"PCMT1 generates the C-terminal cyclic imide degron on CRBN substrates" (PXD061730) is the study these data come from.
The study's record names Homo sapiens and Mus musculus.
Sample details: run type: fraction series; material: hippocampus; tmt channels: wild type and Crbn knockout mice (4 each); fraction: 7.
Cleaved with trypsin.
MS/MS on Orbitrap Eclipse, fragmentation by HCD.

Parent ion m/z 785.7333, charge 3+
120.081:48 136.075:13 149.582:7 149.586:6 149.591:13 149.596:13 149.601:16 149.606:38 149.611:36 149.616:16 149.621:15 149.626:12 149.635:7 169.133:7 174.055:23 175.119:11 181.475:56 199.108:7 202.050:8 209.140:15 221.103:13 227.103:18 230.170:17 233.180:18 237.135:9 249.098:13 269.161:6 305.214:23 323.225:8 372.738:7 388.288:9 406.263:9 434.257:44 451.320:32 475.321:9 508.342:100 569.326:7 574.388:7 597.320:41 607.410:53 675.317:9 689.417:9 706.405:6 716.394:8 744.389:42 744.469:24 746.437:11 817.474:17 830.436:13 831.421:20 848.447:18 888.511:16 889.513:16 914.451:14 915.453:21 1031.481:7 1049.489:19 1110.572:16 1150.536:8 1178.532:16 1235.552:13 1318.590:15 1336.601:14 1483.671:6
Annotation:
120.081	imm(F)
136.075	imm(Y)
209.140	internal HV-CO
237.135	internal HV
305.214	tag ion
372.738	y4^2
406.263	a1
434.257	b1
451.320	y1
508.342	y2
569.326	a2
597.320	b2
607.410	y3
716.394	a3
744.389	b3
744.469	y4
831.421	b4
1031.481	b5-H2O
1049.489	b5
1150.536	a6
1178.532	b6
1235.552	b7
1318.590	b8-H2O
1336.601	b8
1483.671	b9
Sequences that fit:
- [TMTpro]-EYFSW[Dioxidation]EGTFQHVGK[TMTpro] - 0.90
Modifications: a TMTpro tag on the N-terminus, dioxidation on W5 and a TMTpro tag on K14 | Chemical formula: C97[13C]14H157N21[15N]4O31 | Mass error: -2.0 ppm | Backbone bonds with an ion: 13 of 13 | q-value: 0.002 | Taxon: Mus musculus | Precursor neutral mass: 2354.178 Da